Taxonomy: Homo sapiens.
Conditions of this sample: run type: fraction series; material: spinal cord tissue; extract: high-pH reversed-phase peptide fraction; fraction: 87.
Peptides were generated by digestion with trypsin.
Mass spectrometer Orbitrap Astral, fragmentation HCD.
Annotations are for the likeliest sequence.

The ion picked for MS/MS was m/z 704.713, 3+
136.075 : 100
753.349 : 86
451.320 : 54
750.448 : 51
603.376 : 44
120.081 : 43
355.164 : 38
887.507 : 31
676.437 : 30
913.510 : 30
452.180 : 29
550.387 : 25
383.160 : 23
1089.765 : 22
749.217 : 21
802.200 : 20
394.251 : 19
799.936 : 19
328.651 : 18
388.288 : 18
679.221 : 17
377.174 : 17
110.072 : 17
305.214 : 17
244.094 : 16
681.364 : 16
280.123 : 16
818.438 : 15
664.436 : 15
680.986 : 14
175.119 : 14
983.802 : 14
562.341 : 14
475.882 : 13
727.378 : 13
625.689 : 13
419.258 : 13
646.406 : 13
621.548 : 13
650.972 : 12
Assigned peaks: 120.081 is imm F, 136.075 is imm Y, 305.214 is whole tag, 419.258 is b1, 451.320 is y1, 550.387 is y2, 603.376 is b3, 664.436 is y3, 750.448 is b4, 913.510 is b5
Best candidate: [TMTpro]-NIAFYYENENVK[TMTpro]
Confidence in the match: 99%
PTMs: a TMTpro tag on the N-terminus and a TMTpro tag on K12
Theoretical neutral mass: 2111.1185 Da
Source protein: Probable ATP-dependent RNA helicase DDX60 (DDX60, Q8IY21)
Protein's organism: Homo sapiens
Stretches of unproven order: I2-A3, Y6-E9